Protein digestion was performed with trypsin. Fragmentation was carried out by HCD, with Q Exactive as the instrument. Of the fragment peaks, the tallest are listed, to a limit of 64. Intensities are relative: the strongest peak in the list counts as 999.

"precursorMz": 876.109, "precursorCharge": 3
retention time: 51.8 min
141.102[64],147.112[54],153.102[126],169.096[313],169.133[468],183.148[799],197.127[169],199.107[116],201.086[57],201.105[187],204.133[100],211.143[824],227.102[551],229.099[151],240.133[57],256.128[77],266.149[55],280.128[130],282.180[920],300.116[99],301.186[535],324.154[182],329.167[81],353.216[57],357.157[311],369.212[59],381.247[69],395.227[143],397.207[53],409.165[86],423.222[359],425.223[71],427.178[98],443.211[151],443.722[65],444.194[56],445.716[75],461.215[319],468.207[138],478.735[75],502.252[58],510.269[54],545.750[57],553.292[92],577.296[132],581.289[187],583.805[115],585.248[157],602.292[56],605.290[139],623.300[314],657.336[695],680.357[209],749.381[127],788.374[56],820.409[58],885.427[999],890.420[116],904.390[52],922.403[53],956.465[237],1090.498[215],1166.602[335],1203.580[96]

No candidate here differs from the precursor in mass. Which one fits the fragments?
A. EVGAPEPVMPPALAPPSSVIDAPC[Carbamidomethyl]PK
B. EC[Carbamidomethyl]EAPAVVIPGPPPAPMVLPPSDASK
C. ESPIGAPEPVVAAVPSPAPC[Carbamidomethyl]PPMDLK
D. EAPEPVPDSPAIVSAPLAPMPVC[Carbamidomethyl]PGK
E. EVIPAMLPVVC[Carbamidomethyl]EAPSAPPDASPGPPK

The peptide is EAPEPVPDSPAIVSAPLAPMPVC[Carbamidomethyl]PGK (D).

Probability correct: 99%
Fragment assignments:
mz,ion
147.112,y1
201.086,b2
204.133,y2
256.128,internal SPA
280.128,b3-H2O
282.180,internal PAI
300.116,internal PDS
301.186,y3
324.154,internal PEP
329.167,y6^2
353.216,internal APLA
357.157,internal PVC[Carbamidomethyl]
369.212,internal SPAI
381.247,internal PAIV
409.165,b4-H2O
423.222,internal PEPV
425.223,internal PMPV
427.178,b4
461.215,y4
468.207,internal PDSPA
478.735,y9^2
510.269,internal PLAPM
581.289,internal PDSPAI
583.805,y11^2
585.248,internal PMPVC[Carbamidomethyl]
605.290,b6-H2O
623.300,b6
657.336,y6
788.374,y7
885.427,y8
922.403,b9
956.465,y9
1090.498,b11
1166.602,y11
1203.580,b12